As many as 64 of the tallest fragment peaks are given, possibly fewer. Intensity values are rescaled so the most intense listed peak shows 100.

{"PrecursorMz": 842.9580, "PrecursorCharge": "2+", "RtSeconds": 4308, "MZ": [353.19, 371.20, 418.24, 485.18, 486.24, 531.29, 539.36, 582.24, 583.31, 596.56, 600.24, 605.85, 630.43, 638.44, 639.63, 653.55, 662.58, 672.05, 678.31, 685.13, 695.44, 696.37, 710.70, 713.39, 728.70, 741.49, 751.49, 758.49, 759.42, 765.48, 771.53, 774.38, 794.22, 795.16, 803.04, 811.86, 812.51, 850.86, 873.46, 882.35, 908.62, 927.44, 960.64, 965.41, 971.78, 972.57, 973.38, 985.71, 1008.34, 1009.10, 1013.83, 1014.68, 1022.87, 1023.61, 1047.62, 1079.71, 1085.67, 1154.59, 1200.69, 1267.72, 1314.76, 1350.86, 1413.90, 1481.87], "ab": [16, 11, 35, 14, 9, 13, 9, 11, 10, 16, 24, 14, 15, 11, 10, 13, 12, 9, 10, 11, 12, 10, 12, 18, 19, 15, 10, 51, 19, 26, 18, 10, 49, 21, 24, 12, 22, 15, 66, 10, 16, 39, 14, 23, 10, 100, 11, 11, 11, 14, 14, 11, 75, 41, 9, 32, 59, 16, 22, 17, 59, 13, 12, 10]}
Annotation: y9 (972.57) | y8 (873.46) | y12 (1314.76) | y10 (1085.67) | y7 (758.49) | b8 (927.44) | y4 (418.24) | b5 (600.24) | y11 (1200.69) | b7 (812.51) | y7 iso1 (759.42) | b6 (713.39) | y14++ (771.53) | b11 (1267.72) | b3-H2O (353.19) | b10 (1154.59) | y6 (630.43) | y7-NH3 or b13++ (741.49) | b4 (485.18) | y5 (531.29) | b6-H2O (695.44) | y13 (1413.90) | b3 (371.20) | b5-H2O (582.24) | y9 iso1 (973.38) | b13 (1481.87)
Rank 1: [Formyl]-DKVNDIVDQVITIGK [0.60] / DK[Formyl]VNDIVDQVITIGK [0.25]
The peaks do not settle the modification site.
Precursor neutral mass: 1683.901 Da

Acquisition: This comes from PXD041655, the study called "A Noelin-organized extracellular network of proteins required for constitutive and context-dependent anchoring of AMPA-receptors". Organisms in this study: Mus musculus and Rattus norvegicus. Conditions of this sample: method: Orbitrap Elite, nanoLC-MS/MS, CID top-10, positive; genotype: wild type; treatment: affinity purification with anti-GluA1-4 antibody mix. Protease for the digest: trypsin. The data were collected using CID fragmentation. Fragments were measured at unit resolution, so match them within 0.5 m/z.